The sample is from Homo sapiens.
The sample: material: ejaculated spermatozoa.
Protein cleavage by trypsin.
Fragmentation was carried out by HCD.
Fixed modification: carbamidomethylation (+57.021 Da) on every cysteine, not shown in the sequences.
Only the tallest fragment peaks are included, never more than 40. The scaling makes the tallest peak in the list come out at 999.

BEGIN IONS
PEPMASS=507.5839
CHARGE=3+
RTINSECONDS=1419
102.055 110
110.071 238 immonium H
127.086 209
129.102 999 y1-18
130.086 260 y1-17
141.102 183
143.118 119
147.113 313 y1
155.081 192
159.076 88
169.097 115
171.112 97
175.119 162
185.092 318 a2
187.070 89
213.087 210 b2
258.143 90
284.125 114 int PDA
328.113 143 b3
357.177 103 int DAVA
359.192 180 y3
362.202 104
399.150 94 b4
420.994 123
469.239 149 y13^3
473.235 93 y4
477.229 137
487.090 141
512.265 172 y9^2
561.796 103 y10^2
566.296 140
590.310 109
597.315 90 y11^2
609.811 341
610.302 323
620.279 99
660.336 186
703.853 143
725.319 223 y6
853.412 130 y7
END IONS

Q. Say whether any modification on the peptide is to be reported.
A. The answer is yes: deamidation on N9.

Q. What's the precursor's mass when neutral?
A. The expression (m/z − 1.00728) × 3 evaluates to 1519.730 Da.

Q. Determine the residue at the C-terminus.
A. K, lysine.

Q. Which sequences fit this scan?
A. DPDAVAVKN[+0.9840]HNPDK
Est. probability: 0.98